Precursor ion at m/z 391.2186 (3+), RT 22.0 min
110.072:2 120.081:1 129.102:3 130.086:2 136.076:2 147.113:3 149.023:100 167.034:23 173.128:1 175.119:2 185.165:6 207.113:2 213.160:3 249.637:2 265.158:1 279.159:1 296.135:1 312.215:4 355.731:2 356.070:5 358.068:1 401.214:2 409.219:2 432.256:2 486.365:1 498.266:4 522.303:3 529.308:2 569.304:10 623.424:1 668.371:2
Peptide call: IEK[GG]ASPSLGR (0.90)
Modified residues: a diglycine remnant of ubiquitin on K3; Elemental formula: C49H86N16O17; Monoisotopic mass: 1170.6357 Da; Matched intensity: 4%; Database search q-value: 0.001; Source protein: Ubiquitin carboxyl-terminal hydrolase (A0A0F7SXA1); Protein positions: 703-712; Precursor neutral mass: 1170.634 Da; Residues the ladder does not order: I1-S5, S7-G9
Peak assignments:
y5: 529.308
y4: 432.256
y1: 175.119
y5^2: 265.158
Further peaks fit a co-eluting peptide: ASHLLIK/2 at m/z 391.25, with y1 147.113, b3 296.135, b4 409.219, y4 486.365, b5 522.303, y5 623.424

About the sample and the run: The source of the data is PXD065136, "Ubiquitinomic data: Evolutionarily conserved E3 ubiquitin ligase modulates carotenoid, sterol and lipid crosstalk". The sample was obtained from Phaffia rhodozyma. Sample details: strain: CBS 6938; genotype: wild type; material: cells; time: 12 h culture; extract: K-ε-GG ubiquitin remnant peptide enrichment. Digest: trypsin. For these measurements the instrument was Q Exactive HF-X and fragmentation was done by HCD.